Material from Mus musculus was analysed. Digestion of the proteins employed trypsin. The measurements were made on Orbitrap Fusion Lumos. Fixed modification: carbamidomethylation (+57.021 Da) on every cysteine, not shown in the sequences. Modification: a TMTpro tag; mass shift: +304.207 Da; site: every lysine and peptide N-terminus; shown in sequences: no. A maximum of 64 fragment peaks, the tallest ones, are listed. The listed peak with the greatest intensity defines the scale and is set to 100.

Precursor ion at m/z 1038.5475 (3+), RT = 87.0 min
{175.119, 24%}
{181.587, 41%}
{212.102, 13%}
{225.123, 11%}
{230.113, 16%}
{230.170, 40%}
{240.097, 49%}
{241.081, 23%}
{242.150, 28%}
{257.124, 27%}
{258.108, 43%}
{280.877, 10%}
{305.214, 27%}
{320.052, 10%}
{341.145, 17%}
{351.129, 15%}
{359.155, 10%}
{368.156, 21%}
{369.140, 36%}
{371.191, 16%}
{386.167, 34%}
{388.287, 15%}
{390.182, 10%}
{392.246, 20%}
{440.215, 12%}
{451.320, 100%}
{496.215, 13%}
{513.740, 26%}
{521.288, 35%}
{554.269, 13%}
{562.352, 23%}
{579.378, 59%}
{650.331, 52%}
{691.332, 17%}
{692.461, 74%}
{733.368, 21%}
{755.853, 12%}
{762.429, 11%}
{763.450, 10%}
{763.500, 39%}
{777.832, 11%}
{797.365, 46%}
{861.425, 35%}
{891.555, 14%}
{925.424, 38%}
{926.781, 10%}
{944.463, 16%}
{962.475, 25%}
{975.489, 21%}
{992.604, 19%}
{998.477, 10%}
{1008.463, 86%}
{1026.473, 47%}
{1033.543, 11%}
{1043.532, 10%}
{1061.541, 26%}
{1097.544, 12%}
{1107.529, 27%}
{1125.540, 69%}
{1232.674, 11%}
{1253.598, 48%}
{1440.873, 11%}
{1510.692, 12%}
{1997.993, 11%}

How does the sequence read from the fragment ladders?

At charge 3+, a precursor m/z of 1038.5475 gives a neutral mass of 3112.621 Da.

For the y series, read from the C-terminus and start from water plus a proton (19.018):
y1 451.320: +432.302 = K(+304.21)
y2 579.378: +128.058 = Q
y3 692.461: +113.083 = L/I
y4 763.500: +71.039 = A
y5 891.555: +128.055 = Q
y6 992.604: +101.049 = T
Difference between MH+ and the last y ion: 2121.02 = residues left unassigned

b series, N-terminal residue first, counted from a proton (1.007):
b1 392.246: +391.239 = S with the terminal +304.21
b2 521.288: +129.042 = E
b3 650.331: +129.043 = E
b4 797.365: +147.034 = M(+15.99)
b5 925.424: +128.059 = Q
b6 1026.473: +101.049 = T
b7 1125.540: +99.067 = V
b8 1253.598: +128.058 = Q
b10 1510.692: +257.094 = perhaps C(+57.02) + P, or E + Q (order unknown)

Joining the ladders at b 1510.692 and y 992.604: 611.34 = residues left unassigned

These steps get as far as SEEM(+15.99)QTVQ[257.094][611.34]TQALQK, leaving the gaps open. L = Leu or Ile.

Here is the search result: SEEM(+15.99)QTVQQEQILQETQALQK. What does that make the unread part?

The gap of 257.094 is QE, calculated 257.101.
The gap of 611.34 is QILQE, calculated 611.328.
Peptide mass: 3112.621 Da (calculated).

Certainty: 99%
Matched peaks:
mz,ion
212.102,int QT-H2O
230.113,int QT
240.097,int QE-H2O
242.150,int QI
257.124,int QQ
258.108,int QE
305.214,whole tag
341.145,int QET-H2O
359.155,int QET
368.156,int QQE-H2O
371.191,int EQI
386.167,int QQE
392.246,b1
451.320,y1
521.288,b2
562.352,y2-NH3
579.378,y2
650.331,b3
692.461,y3
733.368,b4-CH4SO
763.500,y4
797.365,b4
861.425,b5-CH4SO
891.555,y5
925.424,b5
962.475,b6-CH4SO
992.604,y6
998.477,a6
1008.463,b6-H2O
1026.473,b6
1061.541,b7-CH4SO
1097.544,a7
1107.529,b7-H2O
1125.540,b7
1253.598,b8
1510.692,b10